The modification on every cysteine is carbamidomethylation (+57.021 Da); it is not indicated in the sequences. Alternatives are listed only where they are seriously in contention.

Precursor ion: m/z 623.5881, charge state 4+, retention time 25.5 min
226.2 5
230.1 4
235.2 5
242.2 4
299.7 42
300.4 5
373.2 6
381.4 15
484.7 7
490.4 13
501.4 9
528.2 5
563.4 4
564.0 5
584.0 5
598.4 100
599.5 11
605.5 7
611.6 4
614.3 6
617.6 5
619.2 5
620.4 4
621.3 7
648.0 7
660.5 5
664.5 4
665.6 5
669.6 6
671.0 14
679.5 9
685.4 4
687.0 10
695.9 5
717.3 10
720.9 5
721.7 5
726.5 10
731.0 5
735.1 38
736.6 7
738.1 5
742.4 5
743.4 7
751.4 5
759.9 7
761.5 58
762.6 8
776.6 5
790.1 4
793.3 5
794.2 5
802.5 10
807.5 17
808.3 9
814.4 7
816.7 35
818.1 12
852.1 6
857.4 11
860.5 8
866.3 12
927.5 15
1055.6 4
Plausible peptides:
1. TQIRGEELKATIQYVYPQTPR - 99%
Mods: none
Molecular formula: C111H179N31O34
Theoretical neutral mass: 2490.3231 Da
Order not fixed by the main ion series: T1-Q2, R4-E6, T11-I12, T19-R21
Peak identities: 598.4 = y5 | 761.5 = y6 | 299.7 = y5 2+ | 735.1 = b13 2+ | 816.7 = b14 2+ | 807.5 = b14-H2O 2+ | 381.4 = y6 2+ | 927.5 = b8 | 671.0 = b12 2+ | 490.4 = b13 3+ | 866.3 = b15 2+ | 857.4 = b15-H2O 2+ or b15-NH3 2+ | 599.5 = y5 M+1 | 717.3 = y18 3+ | 501.4 = y4 | 762.6 = y6 M+1 | 860.5 = y7 | 814.4 = b7 | 743.4 = y6-H2O | 373.2 = y3 | 564.0 = b10 2+ | 230.1 = b2 | 685.4 = b6 | 1055.6 = b9

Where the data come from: The sample was sourced from Caenorhabditis elegans. The sample: strain: N2; genotype: wild type; material: whole worms; time: young adult; extract: amyloid enrichment (water-recovered, NaCl-precipitated insoluble fraction). Protease for the digest: trypsin. MS instrument: Orbitrap Fusion Lumos | fragmentation: HCD. MS2 resolution: low (0.5 m/z tolerance).